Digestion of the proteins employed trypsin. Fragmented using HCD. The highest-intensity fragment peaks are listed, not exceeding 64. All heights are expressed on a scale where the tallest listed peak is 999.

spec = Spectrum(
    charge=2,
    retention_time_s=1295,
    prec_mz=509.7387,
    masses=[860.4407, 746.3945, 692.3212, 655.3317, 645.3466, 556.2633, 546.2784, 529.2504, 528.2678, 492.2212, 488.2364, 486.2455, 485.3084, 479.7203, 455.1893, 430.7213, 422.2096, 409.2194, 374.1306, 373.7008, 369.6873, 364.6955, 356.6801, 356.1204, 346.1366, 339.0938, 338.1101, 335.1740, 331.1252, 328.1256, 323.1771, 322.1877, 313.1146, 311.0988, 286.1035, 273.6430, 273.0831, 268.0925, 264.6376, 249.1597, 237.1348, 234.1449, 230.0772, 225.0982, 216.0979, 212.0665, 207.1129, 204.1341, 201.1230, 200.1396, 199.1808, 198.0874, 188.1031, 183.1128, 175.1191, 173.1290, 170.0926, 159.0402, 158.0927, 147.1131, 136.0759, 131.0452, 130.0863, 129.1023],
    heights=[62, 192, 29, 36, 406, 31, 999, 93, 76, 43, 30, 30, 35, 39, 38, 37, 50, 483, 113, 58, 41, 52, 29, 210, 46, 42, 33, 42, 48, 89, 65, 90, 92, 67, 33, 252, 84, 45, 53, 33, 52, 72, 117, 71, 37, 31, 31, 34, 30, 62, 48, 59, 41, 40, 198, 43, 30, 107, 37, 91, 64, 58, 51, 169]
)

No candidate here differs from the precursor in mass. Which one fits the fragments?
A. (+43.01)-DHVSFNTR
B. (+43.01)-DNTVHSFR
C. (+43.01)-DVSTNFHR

(+43.01)-DNTVHSFR, option B. The matched b and y ions number 4 for A, 14 for B and 4 for C.

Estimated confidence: confident
Assigned peaks:
131.0452	a1
158.0927	y1-NH3
159.0402	b1
173.1290	int(TV-CO)
175.1191	y1
183.1128	int(TV-H2O)
188.1031	int(NT-CO)
198.0874	int(NT-H2O)
201.1230	int(TV)
216.0979	int(NT)
225.0982	int(HS)
237.1348	int(VH)
264.6376	y4-H2O++
273.0831	b2
273.6430	y4++
322.1877	y2
323.1771	y5++
346.1366	a3
356.1204	b3-H2O
364.6955	y6-H2O++
373.7008	y6++
374.1306	b3
409.2194	y3
422.2096	y7-NH3++
430.7213	y7++
455.1893	b4-H2O
528.2678	y4-H2O
529.2504	y4-NH3
546.2784	y4
645.3466	y5
746.3945	y6
860.4407	y7